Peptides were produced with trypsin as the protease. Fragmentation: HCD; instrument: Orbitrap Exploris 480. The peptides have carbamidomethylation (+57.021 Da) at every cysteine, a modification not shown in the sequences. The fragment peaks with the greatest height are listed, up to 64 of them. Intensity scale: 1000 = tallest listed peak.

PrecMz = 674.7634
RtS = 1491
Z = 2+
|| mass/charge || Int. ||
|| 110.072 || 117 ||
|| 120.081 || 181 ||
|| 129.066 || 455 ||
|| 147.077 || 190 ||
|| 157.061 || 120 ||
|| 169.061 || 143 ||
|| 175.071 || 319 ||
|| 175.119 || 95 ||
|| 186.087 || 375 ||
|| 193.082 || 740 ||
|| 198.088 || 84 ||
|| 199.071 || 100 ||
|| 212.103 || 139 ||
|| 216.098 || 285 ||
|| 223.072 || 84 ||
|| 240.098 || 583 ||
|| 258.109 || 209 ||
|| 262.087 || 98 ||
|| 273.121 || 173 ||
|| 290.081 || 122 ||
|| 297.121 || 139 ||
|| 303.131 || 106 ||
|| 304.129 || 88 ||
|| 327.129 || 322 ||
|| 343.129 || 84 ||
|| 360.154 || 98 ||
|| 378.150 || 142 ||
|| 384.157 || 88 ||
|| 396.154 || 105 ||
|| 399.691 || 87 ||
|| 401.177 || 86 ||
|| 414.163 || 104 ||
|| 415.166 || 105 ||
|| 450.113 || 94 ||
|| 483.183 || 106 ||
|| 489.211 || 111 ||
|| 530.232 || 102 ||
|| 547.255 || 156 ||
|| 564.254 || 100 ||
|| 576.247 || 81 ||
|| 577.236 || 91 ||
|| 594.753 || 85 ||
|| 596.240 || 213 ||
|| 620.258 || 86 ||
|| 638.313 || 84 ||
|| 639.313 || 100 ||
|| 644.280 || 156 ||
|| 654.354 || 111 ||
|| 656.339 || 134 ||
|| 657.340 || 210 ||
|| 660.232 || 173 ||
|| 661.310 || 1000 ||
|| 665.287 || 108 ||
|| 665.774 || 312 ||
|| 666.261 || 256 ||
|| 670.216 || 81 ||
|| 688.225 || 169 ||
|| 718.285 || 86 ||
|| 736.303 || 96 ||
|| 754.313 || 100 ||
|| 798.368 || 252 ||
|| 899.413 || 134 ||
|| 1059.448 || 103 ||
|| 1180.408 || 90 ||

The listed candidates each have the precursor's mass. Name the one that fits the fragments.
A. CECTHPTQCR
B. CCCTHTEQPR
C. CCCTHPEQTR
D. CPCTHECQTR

Best fit: A

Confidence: very strong, 99%
Peak annotations:
y1 +R 175.119
y4 +TQC 564.254
y5 +P 661.310
y6 +H 798.368
y6^2+ 399.691
y7 +T 899.413
y8 +C 1059.448
y8^2+ 530.232
y9^2+ +E 594.753
b2 +CE 290.081
b3 +C 450.113
b5 +TH 688.225
y5-17 644.280
b5-18 670.216
a2 262.087
prec-17^2+ 666.261
imm(H) 110.072